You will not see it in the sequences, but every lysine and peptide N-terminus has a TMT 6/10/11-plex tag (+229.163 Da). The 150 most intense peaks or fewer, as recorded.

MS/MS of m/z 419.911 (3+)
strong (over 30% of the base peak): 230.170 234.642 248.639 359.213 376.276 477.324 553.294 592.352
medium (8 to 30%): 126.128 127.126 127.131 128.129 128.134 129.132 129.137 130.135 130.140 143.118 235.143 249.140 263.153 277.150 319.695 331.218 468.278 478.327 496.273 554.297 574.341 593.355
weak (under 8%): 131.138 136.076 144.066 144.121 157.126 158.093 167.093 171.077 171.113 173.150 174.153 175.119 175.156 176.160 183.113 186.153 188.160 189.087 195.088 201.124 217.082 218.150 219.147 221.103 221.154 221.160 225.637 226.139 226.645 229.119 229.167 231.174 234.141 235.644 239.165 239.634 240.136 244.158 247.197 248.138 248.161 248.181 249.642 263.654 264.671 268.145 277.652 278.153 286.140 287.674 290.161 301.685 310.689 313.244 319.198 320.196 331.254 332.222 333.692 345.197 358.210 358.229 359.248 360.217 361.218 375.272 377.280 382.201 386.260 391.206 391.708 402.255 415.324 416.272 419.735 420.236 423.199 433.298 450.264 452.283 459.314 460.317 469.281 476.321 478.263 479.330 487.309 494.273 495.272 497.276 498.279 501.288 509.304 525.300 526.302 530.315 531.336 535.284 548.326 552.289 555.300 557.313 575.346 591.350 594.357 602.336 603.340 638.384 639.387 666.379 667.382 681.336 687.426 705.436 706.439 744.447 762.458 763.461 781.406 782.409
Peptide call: EHGLDTK (prob. 0.99)
Formula: C49[13C]8H94N12[15N]2O17
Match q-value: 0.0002
Order not shown by the fragments: none
Ion assignments: 248.639 -> b2++, 359.213 -> b1, 477.324 -> y2, 553.294 -> b3, 592.352 -> y3, 230.170 -> whole tag, 376.276 -> y1, 277.150 -> b3++, 127.131 -> reporter, 331.218 -> a1, 249.140 -> b2++ isotope, 496.273 -> b2, 130.135 -> reporter, 128.134 -> reporter, 129.137 -> reporter, 128.129 -> reporter, 143.118 -> int GL-CO, 126.128 -> reporter, 129.132 -> reporter, 554.297 -> b3 isotope, 468.278 -> a2, 130.140 -> reporter, 593.355 -> y3 isotope, 478.327 -> y2 isotope, 574.341 -> y3-H2O, 127.126 -> reporter, 360.217 -> b1 isotope, 277.652 -> b3++ isotope, 391.206 -> b5++, 131.138 -> reporter, 525.300 -> a3, 377.280 -> y1 isotope, 497.276 -> b2 isotope, 705.436 -> y4, 171.113 -> int GL, 762.458 -> y5, 231.174 -> whole tag isotope, 239.634 -> b2-H2O++, 459.314 -> y2-H2O, 781.406 -> b5, 332.222 -> a1 isotope, 391.708 -> b5++ isotope, 469.281 -> a2 isotope, 638.384 -> a4, 575.346 -> y3-H2O isotope, 195.088 -> int HG, 249.642 -> b2++ 2nd isotope, 189.087 -> int DT-CO, 666.379 -> b4, 229.119 -> int LD, 423.199 -> int HGLD, 268.145 -> b3-H2O++, 333.692 -> b4++, 555.300 -> b3 2nd isotope, 706.439 -> y4 isotope, 594.357 -> y3 2nd isotope, 763.461 -> y5 isotope, 359.248 -> y1-NH3, 526.302 -> a3 isotope, 478.263 -> b2-H2O, 286.140 -> int GLD, 782.409 -> b5 isotope, 201.124 -> int LD-CO, 144.121 -> int GL-CO isotope, 287.674 -> y3-H2O++, 450.264 -> y6++, 535.284 -> b3-H2O, 687.426 -> y4-H2O, 479.330 -> y2 2nd isotope, 744.447 -> y5-H2O, 217.082 -> int DT, 278.153 -> b3++ 2nd isotope, 239.165 -> y2++, 639.387 -> a4 isotope, 167.093 -> int HG-CO, 667.382 -> b4 isotope, 361.218 -> b1 2nd isotope, 382.201 -> b5-H2O++, 240.136 -> b2-H2O++ isotope, 460.317 -> y2-H2O isotope, 498.279 -> b2 2nd isotope

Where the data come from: Organism(s): Drosophila melanogaster. Protease: trypsin. Instrument: Orbitrap Fusion (fragmentation by HCD).